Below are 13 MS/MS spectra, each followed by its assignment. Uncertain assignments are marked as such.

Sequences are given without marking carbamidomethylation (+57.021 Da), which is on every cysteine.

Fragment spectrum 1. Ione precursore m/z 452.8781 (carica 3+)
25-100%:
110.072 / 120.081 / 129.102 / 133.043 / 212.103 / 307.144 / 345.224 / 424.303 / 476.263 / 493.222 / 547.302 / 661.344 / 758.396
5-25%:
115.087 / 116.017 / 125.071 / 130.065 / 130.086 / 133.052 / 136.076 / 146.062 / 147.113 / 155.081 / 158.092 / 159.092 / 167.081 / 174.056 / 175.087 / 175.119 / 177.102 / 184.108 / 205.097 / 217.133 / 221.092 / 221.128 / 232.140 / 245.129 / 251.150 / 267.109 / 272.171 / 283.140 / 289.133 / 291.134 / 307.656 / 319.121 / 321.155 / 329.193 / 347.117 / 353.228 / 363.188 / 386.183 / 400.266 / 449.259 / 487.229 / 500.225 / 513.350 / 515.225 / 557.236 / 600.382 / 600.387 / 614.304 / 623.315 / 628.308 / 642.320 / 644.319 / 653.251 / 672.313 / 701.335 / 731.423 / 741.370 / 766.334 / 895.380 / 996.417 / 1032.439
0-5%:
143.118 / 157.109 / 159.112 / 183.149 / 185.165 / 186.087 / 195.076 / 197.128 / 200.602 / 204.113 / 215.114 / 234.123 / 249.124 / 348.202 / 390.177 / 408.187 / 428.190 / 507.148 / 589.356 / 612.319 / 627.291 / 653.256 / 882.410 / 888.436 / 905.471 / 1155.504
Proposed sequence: NPLHELCWCK (0.99)
Precursor error: +0.7 ppm; Intensity explained: 23%; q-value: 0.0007; Measured neutral mass: 1355.612 Da
Peak assignments: y1 147.113; y2 307.144; y3 493.222; y4 653.251; y5 766.334; y6 895.380; y7 1032.439; b2 212.103; y1-H2O 129.102; y1-NH3 130.086; y2-H2O 289.133; b2-NH3 195.076; a2 184.108; immonium H 110.072; immonium C(cam) 133.043; immonium W 159.092

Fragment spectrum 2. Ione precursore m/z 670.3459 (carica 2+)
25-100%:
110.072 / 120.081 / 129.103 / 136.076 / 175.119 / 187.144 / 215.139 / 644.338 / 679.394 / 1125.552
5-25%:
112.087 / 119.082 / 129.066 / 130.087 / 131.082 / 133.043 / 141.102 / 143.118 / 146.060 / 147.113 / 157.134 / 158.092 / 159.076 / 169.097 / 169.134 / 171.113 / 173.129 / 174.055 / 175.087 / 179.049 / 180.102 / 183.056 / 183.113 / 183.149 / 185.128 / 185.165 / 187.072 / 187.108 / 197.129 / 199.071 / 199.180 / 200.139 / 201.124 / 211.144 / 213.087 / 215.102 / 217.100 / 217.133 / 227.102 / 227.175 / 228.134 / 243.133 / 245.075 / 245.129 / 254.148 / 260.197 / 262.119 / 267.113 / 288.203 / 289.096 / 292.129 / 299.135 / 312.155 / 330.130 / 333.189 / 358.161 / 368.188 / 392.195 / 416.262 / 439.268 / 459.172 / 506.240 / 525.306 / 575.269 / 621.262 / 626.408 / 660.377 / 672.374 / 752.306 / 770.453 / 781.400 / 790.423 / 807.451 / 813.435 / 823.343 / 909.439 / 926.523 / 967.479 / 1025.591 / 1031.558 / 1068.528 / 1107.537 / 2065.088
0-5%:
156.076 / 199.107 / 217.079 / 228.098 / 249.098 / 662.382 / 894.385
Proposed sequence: TLGTCQPFFIR (0.99)
Precursor error: +1.3 ppm; Intensity explained: 38%; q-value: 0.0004; Measured neutral mass: 1338.677 Da
Peak assignments: y1 175.119; y2 288.203; y5 679.394; y6 807.451; y7 967.479; y8 1068.528; y9 1125.552; b2 215.139; y1-NH3 158.092; y6-NH3 790.423; y9-H2O 1107.537; b2-H2O 197.129; b3-H2O 254.148; a2 187.144; internal-PFF 392.195; immonium R-NH3 112.087; immonium F 120.081; immonium C(cam) 133.043

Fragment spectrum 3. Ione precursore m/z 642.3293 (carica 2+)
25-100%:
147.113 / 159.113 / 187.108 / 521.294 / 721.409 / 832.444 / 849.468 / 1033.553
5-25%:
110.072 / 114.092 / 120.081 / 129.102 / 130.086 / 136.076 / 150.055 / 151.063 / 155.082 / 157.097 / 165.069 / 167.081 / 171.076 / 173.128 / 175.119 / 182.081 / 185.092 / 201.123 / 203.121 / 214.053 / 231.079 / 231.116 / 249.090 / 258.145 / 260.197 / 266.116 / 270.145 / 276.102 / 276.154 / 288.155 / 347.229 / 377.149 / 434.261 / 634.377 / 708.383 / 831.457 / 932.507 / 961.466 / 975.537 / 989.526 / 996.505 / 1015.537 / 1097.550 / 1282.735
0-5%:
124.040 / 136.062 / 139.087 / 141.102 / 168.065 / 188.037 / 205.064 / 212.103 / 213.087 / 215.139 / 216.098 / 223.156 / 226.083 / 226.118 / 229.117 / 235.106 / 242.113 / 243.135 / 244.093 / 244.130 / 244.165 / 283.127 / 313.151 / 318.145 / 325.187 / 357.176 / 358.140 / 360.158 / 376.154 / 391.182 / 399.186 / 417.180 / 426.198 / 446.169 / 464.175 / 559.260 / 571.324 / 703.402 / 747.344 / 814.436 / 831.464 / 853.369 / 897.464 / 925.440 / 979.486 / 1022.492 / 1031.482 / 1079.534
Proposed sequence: SVTM[Oxidation]QSISSSLK (0.99)
Precursor error: +0.1 ppm; Intensity explained: 59%; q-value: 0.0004; Measured neutral mass: 1282.644 Da
Peak assignments: y1 147.113; y2 260.197; y3 347.229; y4 434.261; y5 521.294; y6 634.377; y7 721.409; y8 849.468; y9 996.505; y10 1097.550; b2 187.108; b3 288.155; y1-H2O 129.102; y1-NH3 130.086; y7-H2O 703.402; y8-H2O 831.457; y8-NH3 832.444; y9-CH4SO 932.507; y9-NH3 979.486; y10-CH4SO 1033.553; y10-H2O 1079.534; b3-H2O 270.145; b4-H2O 417.180; a2 159.113; internal-VT-CO 173.128; internal-VT 201.123; internal-QS 216.098; internal-TM[Oxidation]-H2O 231.079; internal-TM[Oxidation] 249.090; internal-M[Oxidation]Q 276.102; internal-TM[Oxidation]Q 377.149

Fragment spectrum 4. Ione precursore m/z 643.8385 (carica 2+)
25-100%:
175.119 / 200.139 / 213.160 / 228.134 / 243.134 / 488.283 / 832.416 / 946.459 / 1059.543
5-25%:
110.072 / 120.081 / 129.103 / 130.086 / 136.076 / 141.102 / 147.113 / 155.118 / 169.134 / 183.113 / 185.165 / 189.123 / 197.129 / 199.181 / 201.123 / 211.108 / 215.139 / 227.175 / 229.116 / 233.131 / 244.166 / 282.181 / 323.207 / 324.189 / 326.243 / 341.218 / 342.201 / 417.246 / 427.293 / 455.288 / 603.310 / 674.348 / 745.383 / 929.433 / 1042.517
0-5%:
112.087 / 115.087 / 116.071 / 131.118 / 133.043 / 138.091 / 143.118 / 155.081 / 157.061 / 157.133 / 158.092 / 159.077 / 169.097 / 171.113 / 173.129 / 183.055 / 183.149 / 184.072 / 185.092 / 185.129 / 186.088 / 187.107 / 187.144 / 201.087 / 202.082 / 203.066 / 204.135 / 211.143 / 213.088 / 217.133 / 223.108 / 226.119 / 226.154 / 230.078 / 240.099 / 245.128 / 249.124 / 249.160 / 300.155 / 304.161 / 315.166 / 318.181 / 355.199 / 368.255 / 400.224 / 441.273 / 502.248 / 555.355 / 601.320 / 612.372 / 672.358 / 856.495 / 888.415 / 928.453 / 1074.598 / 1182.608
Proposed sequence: NLLNSAADAIER (0.99)
Precursor error: -0.1 ppm; Intensity explained: 58%; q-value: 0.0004; Measured neutral mass: 1285.662 Da
Peak assignments: y1 175.119; y2 304.161; y3 417.246; y4 488.283; y5 603.310; y6 674.348; y7 745.383; y8 832.416; y9 946.459; y10 1059.543; b2 228.134; b3 341.218; y1-NH3 158.092; y3-NH3 400.224; y9-H2O 928.453; y9-NH3 929.433; y10-NH3 1042.517; b2-NH3 211.108; b3-H2O 323.207; b3-NH3 324.189; a2 200.139; internal-AI-CO 157.133; internal-SA 159.077; internal-NS-H2O 184.072; internal-AI 185.129; internal-LL-CO 199.181; internal-NS 202.082; internal-IE-CO 215.139; internal-LL 227.175; internal-IE 243.134; internal-DAI 300.155; internal-LNS 315.166; immonium R-NH3 112.087

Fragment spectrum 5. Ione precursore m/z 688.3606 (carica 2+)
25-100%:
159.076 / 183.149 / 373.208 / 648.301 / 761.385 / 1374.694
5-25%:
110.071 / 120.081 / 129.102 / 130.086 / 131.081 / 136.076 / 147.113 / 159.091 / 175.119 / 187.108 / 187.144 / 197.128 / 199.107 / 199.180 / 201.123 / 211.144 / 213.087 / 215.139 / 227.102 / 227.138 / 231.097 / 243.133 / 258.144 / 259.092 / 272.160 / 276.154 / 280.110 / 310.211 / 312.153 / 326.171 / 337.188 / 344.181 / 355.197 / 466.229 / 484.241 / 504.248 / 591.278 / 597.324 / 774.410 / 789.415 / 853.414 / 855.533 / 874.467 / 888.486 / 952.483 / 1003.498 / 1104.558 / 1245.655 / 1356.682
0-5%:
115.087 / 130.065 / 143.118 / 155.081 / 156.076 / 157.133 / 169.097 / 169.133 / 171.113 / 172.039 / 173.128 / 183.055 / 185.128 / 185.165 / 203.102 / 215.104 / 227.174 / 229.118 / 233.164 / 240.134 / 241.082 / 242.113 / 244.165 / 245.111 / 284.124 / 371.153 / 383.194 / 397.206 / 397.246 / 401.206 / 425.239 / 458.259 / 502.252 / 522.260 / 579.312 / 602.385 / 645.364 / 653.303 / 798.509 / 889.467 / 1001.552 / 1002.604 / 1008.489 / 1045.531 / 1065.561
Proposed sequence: SALTELLGSMPEK (0.99)
Precursor error: +0.1 ppm; Intensity explained: 41%; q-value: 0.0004; Measured neutral mass: 1374.707 Da
Peak assignments: y1 147.113; y2 276.154; y4 504.248; y5 591.278; y6 648.301; y7 761.385; y8 874.467; y10 1104.558; b2 159.076; b3 272.160; b4 373.208; b5 502.252; y1-H2O 129.102; y1-NH3 130.086; y2-H2O 258.144; b4-H2O 355.197; b5-H2O 484.241; b6-H2O 597.324; a2 131.081; a3 244.165; internal-LTE-H2O 326.171; internal-LTE 344.181

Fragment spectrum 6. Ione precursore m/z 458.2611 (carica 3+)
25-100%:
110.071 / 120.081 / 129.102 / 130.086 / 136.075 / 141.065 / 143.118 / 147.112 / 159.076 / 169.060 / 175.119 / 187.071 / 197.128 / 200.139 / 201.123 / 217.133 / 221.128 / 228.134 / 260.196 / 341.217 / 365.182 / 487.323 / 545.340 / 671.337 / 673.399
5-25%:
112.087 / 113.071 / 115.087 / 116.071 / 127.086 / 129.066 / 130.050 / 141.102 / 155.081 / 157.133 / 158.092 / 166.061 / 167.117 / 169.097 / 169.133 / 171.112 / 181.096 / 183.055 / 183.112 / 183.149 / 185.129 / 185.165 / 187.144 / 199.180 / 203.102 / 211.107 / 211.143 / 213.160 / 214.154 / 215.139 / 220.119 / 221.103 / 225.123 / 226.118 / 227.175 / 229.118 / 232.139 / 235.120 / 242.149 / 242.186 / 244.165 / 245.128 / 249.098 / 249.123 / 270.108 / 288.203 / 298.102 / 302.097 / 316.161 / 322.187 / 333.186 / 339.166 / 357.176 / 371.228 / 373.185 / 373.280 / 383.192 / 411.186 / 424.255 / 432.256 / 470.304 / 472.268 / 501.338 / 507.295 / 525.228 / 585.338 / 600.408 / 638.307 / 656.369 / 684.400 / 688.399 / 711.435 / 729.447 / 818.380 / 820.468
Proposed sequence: KEALDSLENLLK (0.80); or KEALDSELNLLK (0.05)
Measured neutral mass: 1371.761 Da
Peak assignments under the best match: y1 147.112; y2 260.196; y3 373.280; y3(2+) 187.144; y4 487.323; y4(2+) 244.165; y6 729.447; y1-H2O 129.102; y1-NH3 130.086; y2-H2O 242.186; y6-H2O 711.435; b4-H2O 424.255

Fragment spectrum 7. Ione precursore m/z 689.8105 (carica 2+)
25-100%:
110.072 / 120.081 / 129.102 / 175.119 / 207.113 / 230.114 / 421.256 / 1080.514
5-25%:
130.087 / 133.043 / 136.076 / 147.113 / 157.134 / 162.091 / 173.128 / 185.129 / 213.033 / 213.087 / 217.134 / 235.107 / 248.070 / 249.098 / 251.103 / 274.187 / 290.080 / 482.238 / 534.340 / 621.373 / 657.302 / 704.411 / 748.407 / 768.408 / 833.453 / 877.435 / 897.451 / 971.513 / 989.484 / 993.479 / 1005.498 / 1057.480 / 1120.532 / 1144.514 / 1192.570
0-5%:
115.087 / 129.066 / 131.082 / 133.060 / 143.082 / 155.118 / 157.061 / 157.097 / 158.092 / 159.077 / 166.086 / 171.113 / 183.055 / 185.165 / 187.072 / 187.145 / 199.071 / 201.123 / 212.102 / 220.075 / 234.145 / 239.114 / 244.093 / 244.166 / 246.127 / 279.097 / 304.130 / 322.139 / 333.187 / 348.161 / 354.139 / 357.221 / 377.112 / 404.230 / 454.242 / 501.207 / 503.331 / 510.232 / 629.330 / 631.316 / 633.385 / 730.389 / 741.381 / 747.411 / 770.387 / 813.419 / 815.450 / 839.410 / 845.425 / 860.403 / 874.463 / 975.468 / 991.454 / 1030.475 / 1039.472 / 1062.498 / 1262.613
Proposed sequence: SFSCEM[Oxidation]SIFVR (0.99)
Precursor error: +0.5 ppm; Intensity explained: 48%; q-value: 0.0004; Measured neutral mass: 1377.606 Da
Peak assignments: y1 175.119; y2 274.187; y3 421.256; y4 534.340; y5 621.373; y6 768.408; y7 897.451; y8 1057.480; y9 1144.514; b2 235.107; b3 322.139; y1-NH3 158.092; y3-NH3 404.230; y6-CH4SO 704.411; y7-CH4SO 833.453; y8-CH4SO 993.479; y8-H2O 1039.472; y9-CH4SO 1080.514; b3-H2O 304.130; a2 207.113; internal-M[Oxidation]SI 348.161; internal-SCE 377.112; immonium F 120.081; immonium C(cam) 133.043

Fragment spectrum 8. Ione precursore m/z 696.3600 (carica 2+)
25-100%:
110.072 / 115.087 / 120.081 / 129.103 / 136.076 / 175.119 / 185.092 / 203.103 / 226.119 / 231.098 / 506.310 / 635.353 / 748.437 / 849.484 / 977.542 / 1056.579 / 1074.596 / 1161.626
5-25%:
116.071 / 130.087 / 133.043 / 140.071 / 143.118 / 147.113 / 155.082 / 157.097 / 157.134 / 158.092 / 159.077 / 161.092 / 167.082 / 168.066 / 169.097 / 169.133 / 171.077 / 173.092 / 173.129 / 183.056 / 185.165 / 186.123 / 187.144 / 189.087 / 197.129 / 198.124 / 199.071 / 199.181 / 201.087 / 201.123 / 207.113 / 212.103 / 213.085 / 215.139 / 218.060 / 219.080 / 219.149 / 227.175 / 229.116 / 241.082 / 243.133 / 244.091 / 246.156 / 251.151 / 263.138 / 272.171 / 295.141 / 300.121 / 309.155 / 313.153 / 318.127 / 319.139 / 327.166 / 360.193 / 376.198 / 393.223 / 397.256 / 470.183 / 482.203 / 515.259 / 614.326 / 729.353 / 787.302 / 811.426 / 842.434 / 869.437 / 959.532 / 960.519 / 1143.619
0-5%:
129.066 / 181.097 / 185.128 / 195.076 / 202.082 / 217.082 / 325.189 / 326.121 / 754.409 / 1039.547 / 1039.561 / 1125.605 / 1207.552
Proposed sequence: TESPQTLELFAR (0.99)
Precursor error: -2.7 ppm; Intensity explained: 62%; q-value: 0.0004; Measured neutral mass: 1390.705 Da
Peak assignments: y1 175.119; y2 246.156; y3 393.223; y4 506.310; y5 635.353; y6 748.437; y7 849.484; y8 977.542; y9 1074.596; y10 1161.626; b2 231.098; b3 318.127; y1-NH3 158.092; y3-NH3 376.198; y8-H2O 959.532; y8-NH3 960.519; y9-H2O 1056.579; y10-H2O 1143.619; b2-H2O 213.085; b3-H2O 300.121; a2 203.103; internal-SP-CO 157.097; internal-SP-H2O 167.082; internal-SP 185.092; internal-TL-CO 187.144; internal-ES-CO 189.087; internal-TL-H2O 197.129; internal-PQ-CO 198.124; internal-ES-H2O 199.071; internal-TL 215.139; internal-ES 217.082; internal-PQ 226.119; internal-LE 243.133; internal-SPQ-H2O 295.141; internal-PQT-H2O 309.155; internal-SPQ 313.153; internal-PQT 327.166; immonium F 120.081

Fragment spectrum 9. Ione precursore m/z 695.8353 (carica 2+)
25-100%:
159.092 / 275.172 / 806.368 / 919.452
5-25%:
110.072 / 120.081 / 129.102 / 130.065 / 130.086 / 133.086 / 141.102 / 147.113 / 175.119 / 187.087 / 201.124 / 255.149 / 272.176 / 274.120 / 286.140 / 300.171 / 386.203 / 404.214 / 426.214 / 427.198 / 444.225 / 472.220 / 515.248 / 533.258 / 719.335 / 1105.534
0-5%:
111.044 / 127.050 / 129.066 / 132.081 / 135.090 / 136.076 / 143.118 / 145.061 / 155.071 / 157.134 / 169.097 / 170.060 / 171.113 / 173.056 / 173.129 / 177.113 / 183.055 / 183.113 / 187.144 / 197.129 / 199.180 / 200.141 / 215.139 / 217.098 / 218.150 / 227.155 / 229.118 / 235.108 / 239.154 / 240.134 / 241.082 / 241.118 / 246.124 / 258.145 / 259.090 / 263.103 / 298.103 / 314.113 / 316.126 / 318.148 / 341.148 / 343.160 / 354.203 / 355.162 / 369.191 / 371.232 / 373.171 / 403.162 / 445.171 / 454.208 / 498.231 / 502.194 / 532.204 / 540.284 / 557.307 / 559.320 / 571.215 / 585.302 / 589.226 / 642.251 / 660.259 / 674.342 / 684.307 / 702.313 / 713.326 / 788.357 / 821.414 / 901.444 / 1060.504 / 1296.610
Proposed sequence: GDLWISWEEGAK (0.99)
Precursor error: -0.3 ppm; Intensity explained: 74%; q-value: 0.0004; Measured neutral mass: 1389.656 Da
Peak assignments: y1 147.113; y2 218.150; y3 275.172; y4 404.214; y5 533.258; y6 719.335; y7 806.368; y8 919.452; y9 1105.534; b2 173.056; b3 286.140; b4 472.220; b5 585.302; y1-H2O 129.102; y1-NH3 130.086; y2-H2O 200.141; y2-NH3 201.124; y4-H2O 386.203; y5-H2O 515.248; y6-NH3 702.313; y7-H2O 788.357; y8-H2O 901.444; b4-H2O 454.208; a2 145.061; a3 258.145; a4 444.225; a5 557.307; internal-GA 129.066; internal-DL 229.118; internal-EE-H2O 241.082; internal-SW-CO 246.124; internal-EE 259.090; internal-LW-CO 272.176; internal-SW 274.120; internal-LW 300.171; internal-SWE 403.162; internal-WEE 445.171; internal-WEEG 502.194; internal-SWEE 532.204; immonium W 159.092

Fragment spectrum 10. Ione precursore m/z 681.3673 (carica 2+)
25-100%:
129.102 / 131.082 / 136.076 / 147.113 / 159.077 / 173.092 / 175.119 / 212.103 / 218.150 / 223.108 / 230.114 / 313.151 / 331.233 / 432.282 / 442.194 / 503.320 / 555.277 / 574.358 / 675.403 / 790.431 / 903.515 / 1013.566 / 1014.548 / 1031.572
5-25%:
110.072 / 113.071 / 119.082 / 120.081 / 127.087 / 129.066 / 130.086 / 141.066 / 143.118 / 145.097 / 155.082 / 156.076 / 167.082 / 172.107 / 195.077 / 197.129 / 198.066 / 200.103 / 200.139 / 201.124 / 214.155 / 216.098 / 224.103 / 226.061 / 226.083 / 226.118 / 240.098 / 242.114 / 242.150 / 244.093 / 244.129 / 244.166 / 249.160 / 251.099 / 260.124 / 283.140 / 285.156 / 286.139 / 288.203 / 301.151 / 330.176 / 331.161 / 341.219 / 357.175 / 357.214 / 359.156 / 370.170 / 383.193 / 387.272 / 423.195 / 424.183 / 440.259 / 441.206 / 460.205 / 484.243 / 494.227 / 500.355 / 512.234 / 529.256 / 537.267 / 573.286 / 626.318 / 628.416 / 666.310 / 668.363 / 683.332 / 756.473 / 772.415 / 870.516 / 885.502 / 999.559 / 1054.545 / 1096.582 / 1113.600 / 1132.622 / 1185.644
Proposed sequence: ASATQLDTAATIAK (0.99)
Precursor error: +0.2 ppm; Intensity explained: 66%; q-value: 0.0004; Measured neutral mass: 1360.720 Da
Peak assignments: y1 147.113; y2 218.150; y3 331.233; y4 432.282; y5 503.320; y6 574.358; y7 675.403; y8 790.431; y9 903.515; y10 1031.572; y11 1132.622; b2 159.077; b3 230.114; b4 331.161; y1-H2O 129.102; y1-NH3 130.086; y2-H2O 200.139; y2-NH3 201.124; y8-H2O 772.415; y9-H2O 885.502; y10-H2O 1013.566; y10-NH3 1014.548; y12-H2O 1185.644; b2-H2O 141.066; b3-H2O 212.103; b4-H2O 313.151; b5-H2O 441.206; b5-NH3 442.194; b6-NH3 555.277; a2 131.082; internal-AT-CO 145.097; internal-AT-H2O 155.082; internal-AT 173.092; internal-QL-CO 214.155; internal-TAA-H2O 226.118; internal-SAT-H2O 242.114; internal-QL 242.150; internal-TAA 244.129; internal-SAT 260.124; internal-ATQ-H2O 283.140; internal-ATQ 301.151; internal-QLD 357.175; internal-AATI 357.214; internal-DTAA 359.156

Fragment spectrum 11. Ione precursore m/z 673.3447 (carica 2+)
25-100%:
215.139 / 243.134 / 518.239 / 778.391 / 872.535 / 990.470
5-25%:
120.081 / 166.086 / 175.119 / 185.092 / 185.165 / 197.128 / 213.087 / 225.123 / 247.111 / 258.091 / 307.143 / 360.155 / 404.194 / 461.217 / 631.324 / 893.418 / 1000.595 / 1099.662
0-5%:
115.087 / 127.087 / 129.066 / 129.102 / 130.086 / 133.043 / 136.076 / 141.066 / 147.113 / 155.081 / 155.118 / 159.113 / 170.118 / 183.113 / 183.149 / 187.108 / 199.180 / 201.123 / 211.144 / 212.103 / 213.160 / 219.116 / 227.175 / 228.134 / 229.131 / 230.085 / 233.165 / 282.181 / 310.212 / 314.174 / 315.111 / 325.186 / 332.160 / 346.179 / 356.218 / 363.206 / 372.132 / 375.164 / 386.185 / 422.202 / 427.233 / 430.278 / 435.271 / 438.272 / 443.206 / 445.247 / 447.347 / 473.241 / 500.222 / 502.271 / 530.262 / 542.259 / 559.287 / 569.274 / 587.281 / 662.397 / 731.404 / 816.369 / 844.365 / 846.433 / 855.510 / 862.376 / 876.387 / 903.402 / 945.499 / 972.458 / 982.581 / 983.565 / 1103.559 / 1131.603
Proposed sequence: ELIPDFLGGPCK (0.99)
Precursor error: +0.1 ppm; Intensity explained: 74%; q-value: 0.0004; Measured neutral mass: 1344.675 Da
Peak assignments: y1 147.113; y2 307.143; y3 404.194; y4 461.217; y5 518.239; y6 631.324; y7 778.391; y8 893.418; y9 990.470; y10 1103.559; b2 243.134; b3 356.218; y1-H2O 129.102; y1-NH3 130.086; y3-H2O 386.185; y4-H2O 443.206; y8-NH3 876.387; y9-H2O 972.458; b2-H2O 225.123; a2 215.139; internal-GP-CO 127.087; internal-GP 155.081; internal-IP-CO 183.149; internal-PD-CO 185.092; internal-LI-CO 199.180; internal-IP 211.144; internal-GGP 212.103; internal-PD 213.087; internal-LI 227.175; internal-LGG 228.134; internal-PC 258.091; internal-GPC 315.111; internal-LGGP 325.186; internal-PDF 360.155; internal-GGPC 372.132; internal-IPDF 473.241; internal-PDFLG 530.262; internal-PDFLGG 587.281; immonium F 120.081; immonium C(cam) 133.043

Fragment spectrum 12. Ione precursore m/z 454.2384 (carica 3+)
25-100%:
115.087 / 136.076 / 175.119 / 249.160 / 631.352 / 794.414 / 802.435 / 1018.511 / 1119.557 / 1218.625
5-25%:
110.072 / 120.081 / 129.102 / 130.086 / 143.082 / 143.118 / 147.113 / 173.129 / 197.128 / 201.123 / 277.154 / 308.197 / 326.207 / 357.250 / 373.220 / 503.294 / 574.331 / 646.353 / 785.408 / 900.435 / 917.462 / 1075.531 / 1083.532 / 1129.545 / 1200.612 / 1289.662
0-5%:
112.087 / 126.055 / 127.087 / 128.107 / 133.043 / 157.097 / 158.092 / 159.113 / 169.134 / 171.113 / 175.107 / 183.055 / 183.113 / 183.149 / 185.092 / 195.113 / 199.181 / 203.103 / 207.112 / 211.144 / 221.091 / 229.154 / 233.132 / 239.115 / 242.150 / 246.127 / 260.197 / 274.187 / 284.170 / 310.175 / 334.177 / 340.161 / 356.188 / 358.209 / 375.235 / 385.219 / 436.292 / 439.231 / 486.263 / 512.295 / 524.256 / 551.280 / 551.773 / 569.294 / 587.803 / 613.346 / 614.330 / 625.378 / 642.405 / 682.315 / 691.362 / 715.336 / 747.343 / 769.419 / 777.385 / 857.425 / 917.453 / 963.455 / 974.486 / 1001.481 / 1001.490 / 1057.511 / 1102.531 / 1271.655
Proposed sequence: AAVTTDCLRPTR (0.99)
Precursor error: +0.4 ppm; Intensity explained: 40%; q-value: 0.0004; Measured neutral mass: 1359.693 Da
Peak assignments: y1 175.119; y3 373.220; y5 642.405; y6 802.435; y7 917.462; y8 1018.511; y9 1119.557; y10 1218.625; y11 1289.662; b2 143.082; b3 242.150; y1-NH3 158.092; y4-NH3 512.295; y5-NH3 625.378; y6-NH3 785.408; y7-NH3 900.435; y8-NH3 1001.481; y9-NH3 1102.531; y9-H2O(2+) 551.280; y9-NH3(2+) 551.773; y10-H2O 1200.612; y11-H2O 1271.655; a2 115.087; immonium R-NH3 112.087; immonium C(cam) 133.043

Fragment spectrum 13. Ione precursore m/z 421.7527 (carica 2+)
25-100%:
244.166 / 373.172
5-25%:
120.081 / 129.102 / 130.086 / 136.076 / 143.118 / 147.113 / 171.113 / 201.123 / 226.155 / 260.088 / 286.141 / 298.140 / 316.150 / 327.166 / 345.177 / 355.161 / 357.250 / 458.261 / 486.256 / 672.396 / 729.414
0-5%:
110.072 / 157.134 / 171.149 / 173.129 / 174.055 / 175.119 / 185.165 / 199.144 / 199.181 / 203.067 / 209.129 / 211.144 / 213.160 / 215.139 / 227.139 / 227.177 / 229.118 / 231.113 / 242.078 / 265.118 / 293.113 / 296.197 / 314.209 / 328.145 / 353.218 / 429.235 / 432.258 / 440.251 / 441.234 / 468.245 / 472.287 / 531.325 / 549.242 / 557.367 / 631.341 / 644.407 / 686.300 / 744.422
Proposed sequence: LGDSLIPK (0.99)
Precursor error: -0.1 ppm; Intensity explained: 80%; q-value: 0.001; Measured neutral mass: 841.491 Da
Peak assignments: y1 147.113; y2 244.166; y3 357.250; y5 557.367; y6 672.396; y7 729.414; b2 171.113; b3 286.141; b4 373.172; b5 486.256; y1-H2O 129.102; y1-NH3 130.086; y2-H2O 226.155; y2-NH3 227.139; b4-H2O 355.161; b5-H2O 468.245; a2 143.118; a4 345.177; a5 458.261; internal-SL-CO 173.129; internal-LI-CO 199.181; internal-SL 201.123; internal-DS 203.067; internal-IP 211.144; internal-LI 227.177; internal-GDS-H2O 242.078; internal-GDS 260.088; internal-SLI-H2O 296.197; internal-DSL-H2O 298.140; internal-SLI 314.209; internal-DSL 316.150; internal-DSLI 429.235

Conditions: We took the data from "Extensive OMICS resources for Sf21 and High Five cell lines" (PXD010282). The study's record names Spodoptera frugiperda and Trichoplusia ni. The proteins had been digested by trypsin. Processing: isotope clusters collapsed and converted to charge 1; other peaks left as measured.